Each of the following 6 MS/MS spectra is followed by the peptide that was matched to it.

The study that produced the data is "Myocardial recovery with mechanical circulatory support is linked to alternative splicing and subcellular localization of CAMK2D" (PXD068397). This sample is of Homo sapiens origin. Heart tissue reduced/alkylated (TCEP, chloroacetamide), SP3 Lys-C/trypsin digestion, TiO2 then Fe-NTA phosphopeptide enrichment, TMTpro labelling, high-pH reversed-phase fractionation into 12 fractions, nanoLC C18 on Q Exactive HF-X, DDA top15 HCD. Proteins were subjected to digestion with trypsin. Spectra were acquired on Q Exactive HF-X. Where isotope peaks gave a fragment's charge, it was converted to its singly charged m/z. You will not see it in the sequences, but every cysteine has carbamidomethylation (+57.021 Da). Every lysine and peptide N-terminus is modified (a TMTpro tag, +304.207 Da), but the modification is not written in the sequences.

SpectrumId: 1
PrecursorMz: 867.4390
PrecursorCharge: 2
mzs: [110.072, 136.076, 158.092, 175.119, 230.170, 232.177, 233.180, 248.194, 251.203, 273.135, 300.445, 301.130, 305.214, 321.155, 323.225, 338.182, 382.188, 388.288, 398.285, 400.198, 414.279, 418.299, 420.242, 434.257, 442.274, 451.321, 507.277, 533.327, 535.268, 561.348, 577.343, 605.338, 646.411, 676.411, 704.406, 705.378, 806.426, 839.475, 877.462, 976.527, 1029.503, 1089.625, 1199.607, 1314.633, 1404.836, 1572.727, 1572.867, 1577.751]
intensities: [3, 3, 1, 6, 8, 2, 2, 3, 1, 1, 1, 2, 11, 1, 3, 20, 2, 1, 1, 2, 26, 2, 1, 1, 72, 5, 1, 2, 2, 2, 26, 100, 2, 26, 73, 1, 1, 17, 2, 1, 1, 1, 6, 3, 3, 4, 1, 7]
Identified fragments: [(175.119, "y1"), (338.182, "y2"), (1029.503, "y9"), (1199.607, "y11"), (1314.633, "y12"), (420.242, "b1"), (535.268, "b2"), (705.378, "b4"), (806.426, "b5"), (877.462, "b6"), (976.527, "b7"), (158.092, "y1-NH3"), (321.155, "y2-NH3"), (507.277, "a2"), (136.076, "imm Y"), (305.214, "tag ion")]
Leading candidate: DDGLTAVAAYDYR 90%
Modified residues: only the fixed ones
Molecular formula: C70[13C]7H117N17[15N]2O26
Bonds covered: 8 of 12
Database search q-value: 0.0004

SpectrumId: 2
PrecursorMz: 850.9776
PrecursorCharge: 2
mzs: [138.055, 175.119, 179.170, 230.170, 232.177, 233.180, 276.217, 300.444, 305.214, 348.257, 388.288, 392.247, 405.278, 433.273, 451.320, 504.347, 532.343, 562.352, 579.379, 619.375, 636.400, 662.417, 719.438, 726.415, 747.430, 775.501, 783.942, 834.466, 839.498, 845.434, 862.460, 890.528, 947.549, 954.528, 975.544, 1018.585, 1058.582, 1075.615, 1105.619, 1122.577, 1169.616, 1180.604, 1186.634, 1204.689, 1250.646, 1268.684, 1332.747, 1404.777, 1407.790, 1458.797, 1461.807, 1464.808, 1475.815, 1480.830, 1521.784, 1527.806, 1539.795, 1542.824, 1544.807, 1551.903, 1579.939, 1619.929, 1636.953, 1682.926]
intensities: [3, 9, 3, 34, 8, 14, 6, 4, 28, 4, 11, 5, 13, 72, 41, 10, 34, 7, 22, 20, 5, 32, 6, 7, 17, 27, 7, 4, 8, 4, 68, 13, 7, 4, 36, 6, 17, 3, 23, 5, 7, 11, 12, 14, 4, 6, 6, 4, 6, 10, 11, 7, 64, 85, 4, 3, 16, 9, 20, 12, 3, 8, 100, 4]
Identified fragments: [(451.320, "y1"), (579.379, "y2"), (726.415, "y3"), (839.498, "y4"), (954.528, "y5"), (1169.616, "y7"), (1268.684, "y8"), (433.273, "b1"), (532.343, "b2"), (619.375, "b3"), (747.430, "b4"), (862.460, "b5"), (975.544, "b6"), (1122.577, "b7"), (1250.646, "b8"), (562.352, "y2-NH3"), (662.417, "y3-CH4SO"), (775.501, "y4-CH4SO"), (890.528, "y5-CH4SO"), (1018.585, "y6-CH4SO"), (1105.619, "y7-CH4SO"), (1204.689, "y8-CH4SO"), (845.434, "b5-NH3"), (1058.582, "b7-CH4SO"), (1186.634, "b8-CH4SO"), (405.278, "a1"), (504.347, "a2"), (719.438, "a4"), (834.466, "a5"), (947.549, "a6"), (305.214, "tag ion")]
Leading candidate: QVSQDLM[Oxidation]QK 99%
Modified residues: oxidation on M7
Molecular formula: C60[13C]14H127N15[15N]4O23S
Bonds covered: 8 of 8
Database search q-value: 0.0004

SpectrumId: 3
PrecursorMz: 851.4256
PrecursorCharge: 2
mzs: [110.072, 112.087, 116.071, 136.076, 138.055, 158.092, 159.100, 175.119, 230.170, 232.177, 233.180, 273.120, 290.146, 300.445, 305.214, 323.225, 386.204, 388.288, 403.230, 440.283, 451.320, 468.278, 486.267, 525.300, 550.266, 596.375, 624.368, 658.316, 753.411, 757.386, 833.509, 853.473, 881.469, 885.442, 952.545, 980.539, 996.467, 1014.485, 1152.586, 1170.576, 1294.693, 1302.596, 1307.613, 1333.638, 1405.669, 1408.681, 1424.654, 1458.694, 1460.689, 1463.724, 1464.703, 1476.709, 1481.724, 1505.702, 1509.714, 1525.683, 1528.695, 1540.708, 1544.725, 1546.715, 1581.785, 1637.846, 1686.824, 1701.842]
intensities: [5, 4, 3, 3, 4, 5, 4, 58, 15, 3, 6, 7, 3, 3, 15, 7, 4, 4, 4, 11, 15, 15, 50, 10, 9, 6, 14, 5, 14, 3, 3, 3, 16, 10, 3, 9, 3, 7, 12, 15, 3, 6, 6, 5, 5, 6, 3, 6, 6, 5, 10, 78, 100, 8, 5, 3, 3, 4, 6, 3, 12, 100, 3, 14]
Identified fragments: [(175.119, "y1"), (290.146, "y2"), (403.230, "y3"), (550.266, "y4"), (468.278, "b1"), (525.300, "b2"), (624.368, "b3"), (753.411, "b4"), (881.469, "b5"), (980.539, "b6"), (1152.586, "b8"), (158.092, "y1-NH3"), (273.120, "y2-NH3"), (386.204, "y3-NH3"), (486.267, "y4-CH4SO"), (658.316, "y6-CH4SO"), (757.386, "y7-CH4SO"), (885.442, "y8-CH4SO"), (1014.485, "y9-CH4SO"), (1170.576, "y11-CH4SO"), (1509.714, "b11-H2O"), (440.283, "a1"), (596.375, "a3"), (853.473, "a5"), (952.545, "a6"), (1701.842, "precursor"), (112.087, "imm R-NH3"), (136.076, "imm Y"), (305.214, "tag ion")]
Leading candidate: YGVEQVGDM[Oxidation]IDR 99%
Modified residues: oxidation on M9
Molecular formula: C66[13C]7H117N17[15N]2O25S
Bonds covered: 10 of 11
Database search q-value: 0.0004

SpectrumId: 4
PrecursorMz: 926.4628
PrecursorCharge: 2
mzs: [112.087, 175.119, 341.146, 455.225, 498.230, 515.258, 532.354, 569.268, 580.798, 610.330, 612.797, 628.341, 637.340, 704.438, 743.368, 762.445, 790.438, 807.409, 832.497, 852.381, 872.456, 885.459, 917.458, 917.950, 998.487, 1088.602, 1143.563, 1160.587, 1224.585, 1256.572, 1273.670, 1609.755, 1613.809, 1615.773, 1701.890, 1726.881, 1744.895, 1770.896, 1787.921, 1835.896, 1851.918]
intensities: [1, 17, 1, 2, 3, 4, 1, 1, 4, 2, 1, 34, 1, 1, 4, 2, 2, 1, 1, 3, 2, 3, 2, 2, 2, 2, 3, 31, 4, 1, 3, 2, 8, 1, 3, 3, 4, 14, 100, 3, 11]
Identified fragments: [(175.119, "y1"), (515.258, "y5"), (628.341, "y6"), (743.368, "y7"), (532.354, "b2"), (790.438, "b4"), (1224.585, "b8"), (612.797, "b8++"), (498.230, "y5-NH3"), (610.330, "y6-H2O"), (998.487, "y10-CH4SO"), (1256.572, "y12-CH4SO"), (1160.587, "b8-CH4SO"), (1273.670, "b9-CH4SO"), (1613.809, "b13-CH4SO"), (762.445, "a4"), (917.458, "precursor-H2O++"), (917.950, "precursor-NH3++"), (1851.918, "precursor"), (341.146, "int PAGD"), (112.087, "imm R-NH3")]
Leading candidate: AREEAM[Oxidation]TDLPAGDR 90%
Modified residues: oxidation on M6
Molecular formula: C69[13C]7H127N21[15N]2O28S
Bonds covered: 6 of 13
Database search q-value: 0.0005

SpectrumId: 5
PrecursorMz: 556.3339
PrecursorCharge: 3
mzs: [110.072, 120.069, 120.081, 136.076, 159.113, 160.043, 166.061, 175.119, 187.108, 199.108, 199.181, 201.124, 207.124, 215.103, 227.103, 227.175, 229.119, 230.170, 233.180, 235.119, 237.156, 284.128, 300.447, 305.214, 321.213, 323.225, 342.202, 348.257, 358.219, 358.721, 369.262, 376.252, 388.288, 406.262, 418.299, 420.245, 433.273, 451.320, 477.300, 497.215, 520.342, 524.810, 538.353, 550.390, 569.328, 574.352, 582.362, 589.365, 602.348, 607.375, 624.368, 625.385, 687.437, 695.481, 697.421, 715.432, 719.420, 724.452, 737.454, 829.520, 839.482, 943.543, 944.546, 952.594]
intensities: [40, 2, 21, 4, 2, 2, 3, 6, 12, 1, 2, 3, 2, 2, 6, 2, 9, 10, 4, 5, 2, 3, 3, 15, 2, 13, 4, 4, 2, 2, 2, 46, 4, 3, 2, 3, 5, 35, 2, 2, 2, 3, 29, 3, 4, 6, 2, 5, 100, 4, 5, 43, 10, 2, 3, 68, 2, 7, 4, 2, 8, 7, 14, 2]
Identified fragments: [(451.320, "y1"), (538.353, "y2"), (625.385, "y3"), (724.452, "y4"), (839.482, "y5"), (420.245, "y5++"), (376.252, "b1"), (602.348, "b3"), (715.432, "b4"), (943.543, "b6"), (520.342, "y2-H2O"), (607.375, "y3-H2O"), (524.810, "y7-NH3++"), (697.421, "b4-H2O"), (348.257, "a1"), (574.352, "a3"), (687.437, "a4"), (159.113, "int VS-CO"), (187.108, "int VS"), (199.108, "int PE-CO"), (199.181, "int II-CO"), (201.124, "int ID-CO"), (215.103, "int DV"), (227.103, "int PE"), (227.175, "int II"), (229.119, "int ID"), (342.202, "int IID"), (305.214, "tag ion")]
Leading candidate: APEIIDVSSK 99%
Modified residues: only the fixed ones
Molecular formula: C62[13C]14H129N13[15N]4O23
Bonds covered: 8 of 9
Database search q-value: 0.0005

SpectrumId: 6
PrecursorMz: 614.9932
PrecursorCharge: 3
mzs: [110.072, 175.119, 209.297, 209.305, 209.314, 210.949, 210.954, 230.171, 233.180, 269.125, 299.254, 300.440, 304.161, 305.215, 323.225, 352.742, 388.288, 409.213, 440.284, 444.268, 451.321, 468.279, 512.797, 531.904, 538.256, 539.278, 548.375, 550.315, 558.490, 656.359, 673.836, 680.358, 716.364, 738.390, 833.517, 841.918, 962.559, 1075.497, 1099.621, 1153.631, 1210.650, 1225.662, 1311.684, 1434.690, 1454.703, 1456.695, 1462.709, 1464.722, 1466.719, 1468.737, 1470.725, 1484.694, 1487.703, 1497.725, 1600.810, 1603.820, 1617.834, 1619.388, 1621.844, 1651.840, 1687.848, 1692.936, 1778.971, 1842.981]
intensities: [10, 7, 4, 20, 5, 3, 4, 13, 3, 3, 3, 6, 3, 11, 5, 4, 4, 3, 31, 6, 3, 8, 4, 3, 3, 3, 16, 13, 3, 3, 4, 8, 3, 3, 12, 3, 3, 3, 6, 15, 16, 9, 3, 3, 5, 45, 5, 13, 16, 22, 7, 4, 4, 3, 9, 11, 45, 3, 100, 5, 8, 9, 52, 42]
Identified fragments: [(451.321, "y1"), (548.375, "y2"), (352.742, "y3++"), (833.517, "y4"), (962.559, "y5"), (1099.621, "y6"), (550.315, "y6++"), (468.279, "b1"), (1210.650, "y7-H2O"), (680.358, "b3-CH4SO"), (440.284, "a1"), (716.364, "a3"), (1842.981, "precursor"), (110.072, "imm H"), (305.215, "tag ion")]
Leading candidate: YM[Oxidation]EHEERPK 99%
Modified residues: oxidation on M2
Molecular formula: C68[13C]14H129N17[15N]4O24S
Bonds covered: 7 of 8
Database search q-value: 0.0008